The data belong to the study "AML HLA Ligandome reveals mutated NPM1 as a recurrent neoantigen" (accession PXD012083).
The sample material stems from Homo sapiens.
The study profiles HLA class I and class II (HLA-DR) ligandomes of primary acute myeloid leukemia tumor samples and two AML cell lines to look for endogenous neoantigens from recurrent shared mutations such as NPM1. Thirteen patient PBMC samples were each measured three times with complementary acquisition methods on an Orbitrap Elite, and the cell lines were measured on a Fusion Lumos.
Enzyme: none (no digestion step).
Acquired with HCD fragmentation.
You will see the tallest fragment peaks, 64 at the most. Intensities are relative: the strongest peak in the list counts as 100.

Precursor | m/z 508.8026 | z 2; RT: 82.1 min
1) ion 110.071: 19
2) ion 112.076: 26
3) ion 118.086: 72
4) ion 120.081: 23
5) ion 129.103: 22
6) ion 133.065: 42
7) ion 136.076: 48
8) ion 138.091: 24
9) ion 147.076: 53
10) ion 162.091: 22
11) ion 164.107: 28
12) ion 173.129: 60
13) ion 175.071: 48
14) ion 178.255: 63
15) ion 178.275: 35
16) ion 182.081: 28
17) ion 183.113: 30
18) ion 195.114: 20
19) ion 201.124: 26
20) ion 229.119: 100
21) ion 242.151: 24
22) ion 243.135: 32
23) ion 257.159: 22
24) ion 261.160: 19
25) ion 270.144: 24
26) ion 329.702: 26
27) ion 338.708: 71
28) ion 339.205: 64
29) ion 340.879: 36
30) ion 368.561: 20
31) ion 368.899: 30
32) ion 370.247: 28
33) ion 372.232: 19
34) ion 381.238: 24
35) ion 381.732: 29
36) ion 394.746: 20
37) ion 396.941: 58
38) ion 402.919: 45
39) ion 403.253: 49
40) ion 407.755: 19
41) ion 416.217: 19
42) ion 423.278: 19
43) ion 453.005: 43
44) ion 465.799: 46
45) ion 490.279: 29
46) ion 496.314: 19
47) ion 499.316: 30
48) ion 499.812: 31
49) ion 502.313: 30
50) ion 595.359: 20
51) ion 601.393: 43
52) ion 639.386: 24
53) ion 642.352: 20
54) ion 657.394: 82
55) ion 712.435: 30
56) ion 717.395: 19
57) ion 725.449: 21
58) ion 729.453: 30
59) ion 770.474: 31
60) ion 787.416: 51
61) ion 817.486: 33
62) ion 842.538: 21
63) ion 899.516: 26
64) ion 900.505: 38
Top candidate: SSLQKLLEV, probability 99%
Mods: none; Error: -0.7 ppm; Share of listed intensity explained: 27%; Cleavages seen: 6 of 8; Precursor neutral mass: 1015.591 Da; Residues whose order the peaks leave open: K5-L6
Annotated peaks: 229.12 (y2-H2O), 657.39 (b6), 118.09 (y1), 147.08 (a2), 175.07 (b2), 601.39 (y5), 770.47 (b7), 729.45 (y6), 370.25 (int. LQK), 899.52 (b8), 270.14 (b3-H2O), 639.39 (b6-H2O), 842.54 (y7), 416.22 (b4)